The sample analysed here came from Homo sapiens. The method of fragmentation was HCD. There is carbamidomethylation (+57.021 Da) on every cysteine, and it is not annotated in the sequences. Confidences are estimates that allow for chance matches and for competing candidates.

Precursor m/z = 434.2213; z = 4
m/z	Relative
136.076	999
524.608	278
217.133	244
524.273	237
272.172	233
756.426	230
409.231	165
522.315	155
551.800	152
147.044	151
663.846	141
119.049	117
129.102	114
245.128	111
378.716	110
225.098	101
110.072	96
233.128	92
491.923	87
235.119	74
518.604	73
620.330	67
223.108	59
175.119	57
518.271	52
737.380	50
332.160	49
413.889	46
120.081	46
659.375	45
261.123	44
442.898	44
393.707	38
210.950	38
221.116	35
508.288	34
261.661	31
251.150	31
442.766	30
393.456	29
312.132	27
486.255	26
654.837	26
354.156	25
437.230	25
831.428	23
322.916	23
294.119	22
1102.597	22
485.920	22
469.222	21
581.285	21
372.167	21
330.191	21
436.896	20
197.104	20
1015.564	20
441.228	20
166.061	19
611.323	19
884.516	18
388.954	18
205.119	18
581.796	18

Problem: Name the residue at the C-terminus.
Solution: Arginine [R].

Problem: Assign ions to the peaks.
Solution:
* 175.119 = y1
* 272.172 = y2
* 409.231 = y3
* 205.119 = y3^2
* 522.315 = y4
* 261.661 = y4^2
* 659.375 = y5
* 330.191 = y5^2
* 756.426 = y6
* 378.716 = y6^2
* 884.516 = y7
* 442.766 = y7^2
* 1015.564 = y8
* 508.288 = y8^2
* 1102.597 = y9
* 551.800 = y9^2
* 620.330 = y10^2
* 413.889 = y10^3
* 663.846 = y11^2
* 442.898 = y11^3
* 737.380 = y12^2
* 491.923 = y12^3
* 524.273 = y13^3
* 393.456 = y13^4
* 261.123 = b2
* 611.323 = y10-18^2
* 654.837 = y11-18^2
* 233.128 = a2
* 197.104 = int. SH-28
* 217.133 = int. PF-28
* 225.098 = int. SH
* 235.119 = int. PH
* 245.128 = int. PF
* 251.150 = int. HL
* 294.119 = int. SHS-18
* 312.132 = int. SHS
* 332.160 = int. PFS
* 354.156 = int. FSH-18
* 372.167 = int. FSH
* 469.222 = int. PFSH
* 110.072 = imm(H)
* 120.081 = imm(F)
* 136.076 = imm(Y)
* 393.707 = y13^4 13C
* 524.608 = y13^3 13C

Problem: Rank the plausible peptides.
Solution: YPFSHSMKPHLHPR (near certain, 99%)